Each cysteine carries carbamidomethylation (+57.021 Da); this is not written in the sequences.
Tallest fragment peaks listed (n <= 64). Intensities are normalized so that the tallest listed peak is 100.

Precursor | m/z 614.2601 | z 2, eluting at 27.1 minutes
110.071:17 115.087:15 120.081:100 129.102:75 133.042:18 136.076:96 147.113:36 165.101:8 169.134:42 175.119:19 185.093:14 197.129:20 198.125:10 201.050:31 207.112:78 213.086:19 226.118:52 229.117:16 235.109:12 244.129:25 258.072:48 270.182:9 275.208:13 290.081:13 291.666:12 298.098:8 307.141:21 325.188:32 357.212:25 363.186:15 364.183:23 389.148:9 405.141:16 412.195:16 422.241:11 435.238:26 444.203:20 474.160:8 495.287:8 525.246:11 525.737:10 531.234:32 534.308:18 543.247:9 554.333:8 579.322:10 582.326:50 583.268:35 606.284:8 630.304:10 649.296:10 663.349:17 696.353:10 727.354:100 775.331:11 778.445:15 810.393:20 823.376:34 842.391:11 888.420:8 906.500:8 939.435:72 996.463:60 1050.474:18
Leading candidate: (fo)-DGGFCEVCKK (probable, 85%)
Calculated monoisotopic mass: 1226.5060 Da; Intensity explained: 28%; Cleavages seen: 8 of 9; From protein: Prosaposin (PSAP, P07602); Residues: 405-414; Organism: Homo sapiens; Neutral mass: 1226.506 Da
Peaks accounted for: {"Imm-F": 120.081, "y1-H2O": 129.102, "Imm-C(cam)": 133.042, "y1": 147.113, "b2": 201.050, "b3": 258.072, "y2": 275.208, "CEV internal": 389.148, "b4": 405.141, "y6^2": 412.195, "y3": 435.238, "y4": 534.308, "y5": 663.349, "y6": 823.376}

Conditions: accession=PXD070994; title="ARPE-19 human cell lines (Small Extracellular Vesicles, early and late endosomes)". The sample was obtained from Homo sapiens. Proteins were cut into peptides with trypsin. Recorded on Q Exactive HF.